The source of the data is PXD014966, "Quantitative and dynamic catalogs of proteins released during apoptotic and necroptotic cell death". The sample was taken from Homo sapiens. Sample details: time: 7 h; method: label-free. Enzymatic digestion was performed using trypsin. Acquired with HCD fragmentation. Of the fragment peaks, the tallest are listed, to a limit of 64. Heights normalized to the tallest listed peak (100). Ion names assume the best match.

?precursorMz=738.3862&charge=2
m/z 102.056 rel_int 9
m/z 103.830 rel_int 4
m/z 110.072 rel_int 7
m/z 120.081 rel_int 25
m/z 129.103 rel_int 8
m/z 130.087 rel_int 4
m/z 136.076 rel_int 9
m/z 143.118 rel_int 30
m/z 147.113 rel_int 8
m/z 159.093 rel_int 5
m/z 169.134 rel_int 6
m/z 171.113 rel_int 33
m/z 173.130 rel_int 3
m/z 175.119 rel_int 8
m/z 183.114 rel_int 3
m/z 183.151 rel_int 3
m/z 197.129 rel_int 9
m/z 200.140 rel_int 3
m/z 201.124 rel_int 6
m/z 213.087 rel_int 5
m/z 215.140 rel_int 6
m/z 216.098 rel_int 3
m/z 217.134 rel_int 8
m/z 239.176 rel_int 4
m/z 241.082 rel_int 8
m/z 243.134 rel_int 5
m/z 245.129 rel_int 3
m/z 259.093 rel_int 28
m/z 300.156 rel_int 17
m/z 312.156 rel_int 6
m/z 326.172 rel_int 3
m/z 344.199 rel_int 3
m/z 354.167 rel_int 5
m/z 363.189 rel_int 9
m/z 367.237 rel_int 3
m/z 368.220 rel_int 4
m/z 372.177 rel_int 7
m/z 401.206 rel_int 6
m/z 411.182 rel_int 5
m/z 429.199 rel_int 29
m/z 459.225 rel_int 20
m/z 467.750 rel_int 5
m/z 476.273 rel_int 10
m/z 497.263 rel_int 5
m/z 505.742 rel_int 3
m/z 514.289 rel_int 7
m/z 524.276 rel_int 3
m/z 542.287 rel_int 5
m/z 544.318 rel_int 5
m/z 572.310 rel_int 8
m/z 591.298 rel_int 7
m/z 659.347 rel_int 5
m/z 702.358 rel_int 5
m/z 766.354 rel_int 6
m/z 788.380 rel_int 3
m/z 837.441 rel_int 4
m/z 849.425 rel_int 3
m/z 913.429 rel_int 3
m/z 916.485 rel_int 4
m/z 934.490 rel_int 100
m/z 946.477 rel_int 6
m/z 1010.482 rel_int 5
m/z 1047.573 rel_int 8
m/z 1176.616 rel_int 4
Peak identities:
102.06: immonium E
120.08: immonium F
129.10: y1-H2O
130.09: y1-NH3
143.12: a2
147.11: y1
169.13: int. PV-CO
171.11: b2
173.13: int. IS-CO
183.11: int. IS-H2O
197.13: int. PV
201.12: int. IS
215.14: int. LE-CO
241.08: int. EE-H2O
243.13: int. LE
259.09: int. EE
300.16: b3
344.20: int. PVF
354.17: int. LEE-H2O
363.19: y3
372.18: int. LEE
401.21: a4
429.20: b4
459.23: int. PVFD
467.75: y8^2
476.27: y4
514.29: a5
524.28: b5-H2O
542.29: b5
572.31: int. PVFDI
591.30: y5
837.44: y7
916.49: y8-H2O
934.49: y8
1047.57: y9
1176.62: y10
Peptide call: GLEEIPVFDISEK
ID confidence: very high
PTMs: none
Calculated monoisotopic mass: 1474.7555 Da
Mass error: +1.6 ppm
Bond coverage: 9 of 12
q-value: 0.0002
From protein: Telomere-associated protein RIF1 (RIF1, Q5UIP0)
Location: 2370-2382
Measured neutral mass: 1474.758 Da
Order not fixed by the main ion series: G1-L2, V7-F8, S11-E12